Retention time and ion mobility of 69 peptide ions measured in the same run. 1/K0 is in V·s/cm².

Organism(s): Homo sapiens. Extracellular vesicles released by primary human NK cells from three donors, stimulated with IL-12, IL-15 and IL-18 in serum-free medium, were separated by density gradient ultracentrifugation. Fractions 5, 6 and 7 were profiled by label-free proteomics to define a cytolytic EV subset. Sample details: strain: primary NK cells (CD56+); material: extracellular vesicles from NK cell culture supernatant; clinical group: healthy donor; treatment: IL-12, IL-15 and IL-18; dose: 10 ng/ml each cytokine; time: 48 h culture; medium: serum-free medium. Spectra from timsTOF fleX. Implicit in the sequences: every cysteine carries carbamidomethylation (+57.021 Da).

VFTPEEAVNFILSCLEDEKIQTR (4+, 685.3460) RT 62.8 min; 1/K0 = 0.925
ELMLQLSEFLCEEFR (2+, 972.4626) RT 60.1 min; 1/K0 = 1.177
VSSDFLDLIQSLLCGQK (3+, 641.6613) RT 65.0 min; 1/K0 = 0.862
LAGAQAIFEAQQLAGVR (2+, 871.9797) RT 39.7 min; 1/K0 = 1.116
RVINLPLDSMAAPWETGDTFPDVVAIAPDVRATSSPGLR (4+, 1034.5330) RT 57.7 min; 1/K0 = 1.187
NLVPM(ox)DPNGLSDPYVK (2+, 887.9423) RT 29.4 min; 1/K0 = 1.130
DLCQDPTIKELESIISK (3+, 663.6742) RT 48.9 min; 1/K0 = 0.904
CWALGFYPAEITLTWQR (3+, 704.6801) RT 57.1 min; 1/K0 = 0.986
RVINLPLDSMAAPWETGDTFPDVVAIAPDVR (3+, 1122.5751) RT 56.8 min; 1/K0 = 1.114
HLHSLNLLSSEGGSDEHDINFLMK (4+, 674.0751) RT 32.6 min; 1/K0 = 1.008
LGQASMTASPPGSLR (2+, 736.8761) RT 18.8 min; 1/K0 = 1.025
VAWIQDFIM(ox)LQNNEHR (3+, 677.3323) RT 42.0 min; 1/K0 = 0.913
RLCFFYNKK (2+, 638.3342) RT 12.3 min; 1/K0 = 0.957
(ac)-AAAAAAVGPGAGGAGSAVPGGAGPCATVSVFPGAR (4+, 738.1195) RT 43.3 min; 1/K0 = 1.070
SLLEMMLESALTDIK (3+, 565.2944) RT 63.4 min; 1/K0 = 0.863
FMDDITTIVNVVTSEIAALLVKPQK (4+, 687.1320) RT 65.7 min; 1/K0 = 0.935
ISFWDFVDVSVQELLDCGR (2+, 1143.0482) RT 65.6 min; 1/K0 = 1.268
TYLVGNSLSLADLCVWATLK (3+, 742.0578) RT 57.8 min; 1/K0 = 1.014
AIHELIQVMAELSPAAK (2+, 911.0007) RT 43.2 min; 1/K0 = 1.217
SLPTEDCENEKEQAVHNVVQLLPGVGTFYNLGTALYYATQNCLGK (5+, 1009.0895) RT 61.0 min; 1/K0 = 1.175
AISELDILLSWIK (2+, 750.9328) RT 62.7 min; 1/K0 = 1.079
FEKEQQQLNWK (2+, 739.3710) RT 12.9 min; 1/K0 = 1.036
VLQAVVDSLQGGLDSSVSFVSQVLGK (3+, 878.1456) RT 63.1 min; 1/K0 = 1.130
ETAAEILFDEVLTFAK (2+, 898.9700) RT 65.0 min; 1/K0 = 1.200
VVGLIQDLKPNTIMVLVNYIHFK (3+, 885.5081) RT 57.0 min; 1/K0 = 1.149
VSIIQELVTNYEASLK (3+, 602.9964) RT 57.1 min; 1/K0 = 0.858
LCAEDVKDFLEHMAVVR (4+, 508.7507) RT 47.3 min; 1/K0 = 0.868
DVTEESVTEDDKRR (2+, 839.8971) RT 8.6 min; 1/K0 = 1.056
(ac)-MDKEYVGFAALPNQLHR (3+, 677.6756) RT 34.9 min; 1/K0 = 0.997
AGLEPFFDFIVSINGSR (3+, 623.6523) RT 60.7 min; 1/K0 = 0.915
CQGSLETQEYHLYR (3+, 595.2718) RT 17.4 min; 1/K0 = 0.875
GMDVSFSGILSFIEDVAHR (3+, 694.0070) RT 63.3 min; 1/K0 = 0.950
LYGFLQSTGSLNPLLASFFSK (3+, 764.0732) RT 61.3 min; 1/K0 = 1.023
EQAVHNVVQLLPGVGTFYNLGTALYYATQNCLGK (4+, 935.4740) RT 62.2 min; 1/K0 = 1.155
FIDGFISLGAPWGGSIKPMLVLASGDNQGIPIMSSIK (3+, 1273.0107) RT 61.3 min; 1/K0 = 1.246
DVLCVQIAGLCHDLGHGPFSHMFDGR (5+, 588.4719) RT 46.9 min; 1/K0 = 0.885
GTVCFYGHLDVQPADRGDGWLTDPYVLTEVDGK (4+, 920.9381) RT 46.4 min; 1/K0 = 1.065
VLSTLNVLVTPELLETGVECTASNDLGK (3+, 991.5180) RT 57.2 min; 1/K0 = 1.233
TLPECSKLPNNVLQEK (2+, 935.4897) RT 21.7 min; 1/K0 = 1.166
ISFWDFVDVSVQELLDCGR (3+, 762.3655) RT 65.6 min; 1/K0 = 0.993
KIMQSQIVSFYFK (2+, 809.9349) RT 31.3 min; 1/K0 = 1.089
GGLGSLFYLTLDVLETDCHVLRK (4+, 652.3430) RT 59.2 min; 1/K0 = 0.892
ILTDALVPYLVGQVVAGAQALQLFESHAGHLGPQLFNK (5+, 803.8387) RT 65.3 min; 1/K0 = 1.018
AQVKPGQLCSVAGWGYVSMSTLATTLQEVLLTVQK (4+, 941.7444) RT 65.3 min; 1/K0 = 1.167
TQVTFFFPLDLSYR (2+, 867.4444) RT 56.5 min; 1/K0 = 1.105
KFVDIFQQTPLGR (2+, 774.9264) RT 33.7 min; 1/K0 = 1.056
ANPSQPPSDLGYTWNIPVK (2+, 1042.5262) RT 36.2 min; 1/K0 = 1.189
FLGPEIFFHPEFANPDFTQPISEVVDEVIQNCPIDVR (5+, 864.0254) RT 65.1 min; 1/K0 = 1.095
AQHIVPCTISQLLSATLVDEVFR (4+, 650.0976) RT 59.1 min; 1/K0 = 0.961
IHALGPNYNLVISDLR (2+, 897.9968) RT 33.9 min; 1/K0 = 1.127
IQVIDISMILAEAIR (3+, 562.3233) RT 61.8 min; 1/K0 = 0.886
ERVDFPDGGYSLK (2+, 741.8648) RT 22.4 min; 1/K0 = 1.027
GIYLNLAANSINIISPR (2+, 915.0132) RT 46.9 min; 1/K0 = 1.153
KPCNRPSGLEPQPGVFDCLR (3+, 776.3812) RT 22.5 min; 1/K0 = 0.929
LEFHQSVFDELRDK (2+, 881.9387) RT 26.7 min; 1/K0 = 1.146
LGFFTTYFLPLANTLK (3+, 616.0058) RT 60.2 min; 1/K0 = 0.908
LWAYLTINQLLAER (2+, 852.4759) RT 54.5 min; 1/K0 = 1.135
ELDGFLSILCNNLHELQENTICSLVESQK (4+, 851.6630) RT 64.0 min; 1/K0 = 1.040
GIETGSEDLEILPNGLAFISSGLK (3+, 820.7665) RT 57.8 min; 1/K0 = 1.075
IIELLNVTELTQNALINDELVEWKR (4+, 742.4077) RT 58.5 min; 1/K0 = 1.001
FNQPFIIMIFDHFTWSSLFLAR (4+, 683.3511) RT 65.3 min; 1/K0 = 0.943
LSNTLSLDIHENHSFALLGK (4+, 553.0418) RT 33.1 min; 1/K0 = 0.890
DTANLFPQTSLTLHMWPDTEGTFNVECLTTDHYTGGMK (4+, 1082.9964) RT 53.8 min; 1/K0 = 1.217
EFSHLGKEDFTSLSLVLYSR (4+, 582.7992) RT 39.9 min; 1/K0 = 0.888
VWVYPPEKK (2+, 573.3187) RT 13.6 min; 1/K0 = 0.929
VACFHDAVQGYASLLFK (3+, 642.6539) RT 42.0 min; 1/K0 = 0.935
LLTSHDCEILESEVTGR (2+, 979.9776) RT 28.1 min; 1/K0 = 1.157
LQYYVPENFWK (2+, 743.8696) RT 38.5 min; 1/K0 = 1.010
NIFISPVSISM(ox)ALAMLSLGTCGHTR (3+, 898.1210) RT 60.7 min; 1/K0 = 1.144